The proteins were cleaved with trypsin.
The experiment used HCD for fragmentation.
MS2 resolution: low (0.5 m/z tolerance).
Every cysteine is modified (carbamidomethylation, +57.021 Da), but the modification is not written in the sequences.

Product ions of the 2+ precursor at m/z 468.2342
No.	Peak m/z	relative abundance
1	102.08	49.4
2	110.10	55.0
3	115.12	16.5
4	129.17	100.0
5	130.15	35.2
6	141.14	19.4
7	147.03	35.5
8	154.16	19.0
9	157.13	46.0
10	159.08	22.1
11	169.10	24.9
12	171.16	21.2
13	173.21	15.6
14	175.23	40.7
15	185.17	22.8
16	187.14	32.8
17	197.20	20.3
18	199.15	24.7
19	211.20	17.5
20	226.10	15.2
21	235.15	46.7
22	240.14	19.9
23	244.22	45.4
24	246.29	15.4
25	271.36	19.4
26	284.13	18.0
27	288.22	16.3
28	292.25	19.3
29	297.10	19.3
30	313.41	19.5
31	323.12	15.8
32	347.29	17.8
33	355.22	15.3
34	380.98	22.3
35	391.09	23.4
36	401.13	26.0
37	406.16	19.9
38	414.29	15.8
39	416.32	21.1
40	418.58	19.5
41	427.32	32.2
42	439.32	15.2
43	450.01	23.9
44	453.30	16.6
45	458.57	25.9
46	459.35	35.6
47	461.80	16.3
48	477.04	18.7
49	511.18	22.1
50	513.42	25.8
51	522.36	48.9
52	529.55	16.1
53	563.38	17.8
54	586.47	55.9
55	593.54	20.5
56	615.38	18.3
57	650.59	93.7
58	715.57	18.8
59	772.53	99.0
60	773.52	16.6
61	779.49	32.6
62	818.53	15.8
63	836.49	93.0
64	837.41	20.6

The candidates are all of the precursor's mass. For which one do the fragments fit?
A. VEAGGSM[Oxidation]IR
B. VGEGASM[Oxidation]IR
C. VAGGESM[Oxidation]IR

Selected: B, VGEGASM[Oxidation]IR. Compare the matched b and y ions: 6 for A, 11 for B and 7 for C.

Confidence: confident, 99%
Fragment matches: 175.23 is y1, 288.22 is y2, 522.36 is y4, 593.54 is y5, 650.59 is y6, 779.49 is y7, 836.49 is y8, 157.13 is b2, 414.29 is b5, 129.17 is a2, 459.35 is p-H2O 2+, 837.41 is y8 iso1